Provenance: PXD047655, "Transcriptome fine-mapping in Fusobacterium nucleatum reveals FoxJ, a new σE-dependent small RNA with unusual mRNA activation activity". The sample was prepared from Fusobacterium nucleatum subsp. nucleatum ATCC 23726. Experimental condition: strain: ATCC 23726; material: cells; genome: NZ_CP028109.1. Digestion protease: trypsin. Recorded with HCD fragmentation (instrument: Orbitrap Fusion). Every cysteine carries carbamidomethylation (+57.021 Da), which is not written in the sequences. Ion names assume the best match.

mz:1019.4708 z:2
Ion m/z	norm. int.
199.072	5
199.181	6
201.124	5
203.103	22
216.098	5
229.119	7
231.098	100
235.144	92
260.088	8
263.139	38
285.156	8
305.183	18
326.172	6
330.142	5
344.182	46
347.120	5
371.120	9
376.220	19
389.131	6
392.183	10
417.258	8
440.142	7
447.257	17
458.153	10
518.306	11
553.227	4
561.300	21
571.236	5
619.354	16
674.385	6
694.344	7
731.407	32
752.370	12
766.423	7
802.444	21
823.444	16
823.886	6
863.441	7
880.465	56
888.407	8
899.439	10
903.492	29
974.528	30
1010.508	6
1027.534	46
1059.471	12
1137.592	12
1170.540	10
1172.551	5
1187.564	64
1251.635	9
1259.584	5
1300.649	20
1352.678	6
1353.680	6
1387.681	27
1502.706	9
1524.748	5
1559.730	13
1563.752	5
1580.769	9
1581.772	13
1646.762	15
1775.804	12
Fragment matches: internal SL 201.124, internal TT 203.103, internal TN 216.098, internal VE 229.119, a2 235.144, internal SGD 260.088, b2 263.139, internal SGDS 347.120, internal ESGD 389.131, b3 392.183, y3 417.258, y4 518.306, y5 619.354, y12^2 694.344, y6 766.423, y7 823.444, y15^2 823.886, y8-17 863.441, y8 880.465, y16^2 888.407, y9-17 1010.508, y9 1027.534, y10-17 1170.540, y10 1187.564, y11 1300.649, y12 1387.681, y13 1502.706, y14 1559.730, y15 1646.762, y16 1775.804
Assignment: YVESGDSLCFGGFTTNRK (prob. 99%)
Elemental formula: C88H132N24O30S
Monoisotopic mass: 2036.9262 Da
Intensity explained: 52%
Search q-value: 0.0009
From protein: Glutaconate CoA-transferase subunit A (gctA, D5RC25)
Position in protein: 14-31